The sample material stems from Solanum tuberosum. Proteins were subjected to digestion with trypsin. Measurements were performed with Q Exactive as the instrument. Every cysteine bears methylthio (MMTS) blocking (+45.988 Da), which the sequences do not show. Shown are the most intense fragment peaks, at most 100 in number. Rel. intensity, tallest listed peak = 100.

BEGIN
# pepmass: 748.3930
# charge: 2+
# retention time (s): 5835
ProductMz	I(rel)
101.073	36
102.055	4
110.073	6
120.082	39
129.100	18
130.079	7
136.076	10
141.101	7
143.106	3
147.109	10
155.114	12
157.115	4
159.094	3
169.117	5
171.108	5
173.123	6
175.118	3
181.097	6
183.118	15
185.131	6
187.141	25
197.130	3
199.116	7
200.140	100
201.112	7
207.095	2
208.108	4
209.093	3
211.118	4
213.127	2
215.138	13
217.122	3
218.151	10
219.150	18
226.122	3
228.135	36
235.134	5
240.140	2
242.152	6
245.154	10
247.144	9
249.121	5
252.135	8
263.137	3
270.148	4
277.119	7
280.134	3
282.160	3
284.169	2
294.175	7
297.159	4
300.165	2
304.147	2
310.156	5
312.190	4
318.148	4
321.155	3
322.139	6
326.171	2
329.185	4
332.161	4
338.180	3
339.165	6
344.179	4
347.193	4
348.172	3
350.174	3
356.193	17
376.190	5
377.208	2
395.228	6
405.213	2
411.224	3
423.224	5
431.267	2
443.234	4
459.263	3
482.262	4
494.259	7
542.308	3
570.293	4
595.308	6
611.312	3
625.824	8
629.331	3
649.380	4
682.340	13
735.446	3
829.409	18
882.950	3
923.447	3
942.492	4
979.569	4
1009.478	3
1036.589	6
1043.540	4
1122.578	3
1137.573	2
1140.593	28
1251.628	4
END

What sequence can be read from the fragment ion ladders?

Neutral precursor mass: 1494.771 Da, from m/z 748.3930 at charge 2+.

y series from the C-terminal end, starting value H2O + H+ (19.018):
y2 218.151: +199.133 = a gap that fits A + K (order open)
y3 347.193: +129.042 = E
y4 494.259: +147.066 = F
y5 595.308: +101.049 = T
y6 682.340: +87.032 = S
y7 829.409: +147.069 = F
y8 942.492: +113.083 = L/I
y9 1043.540: +101.048 = T
y10 1140.593: +97.053 = P
From: last y ion; to: whole peptide (MH+); difference: 355.19 = an unassigned stretch

b series, reading in from the N-terminus, initial value a proton (1.007):
b2 228.135: +227.128 = a gap that fits A + R, or L/I + N, or Q + V (order open)
b3 356.193: +128.058 = Q

The steps fix <gap 227.128>QPTLFSTFE<gap 199.133>, where a mass stands for residues that they leave open. Each L may be isoleucine.

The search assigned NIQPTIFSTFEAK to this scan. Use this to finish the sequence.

NI weighs 227.127, for the gap of 227.128.
AK weighs 199.132, for the gap of 199.133.
Peptide mass: 1494.772 Da (calculated).

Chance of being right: 0.99
Assigned peaks:
102.06,immonium E
120.08,immonium F
197.13,int TI-H2O
200.14,a2
215.14,int TI
218.15,y2
228.14,b2
242.15,int IQ
249.12,int TF
277.12,int FE
312.19,int PTI
329.19,y3-H2O
338.18,b3-H2O
339.17,b3-NH3
347.19,y3
356.19,b3
459.26,int PTIF
494.26,y4
595.31,y5
625.82,y11-H2O 2+
682.34,y6
829.41,y7
942.49,y8
1043.54,y9
1122.58,y10-H2O
1140.59,y10
1251.63,y11-NH3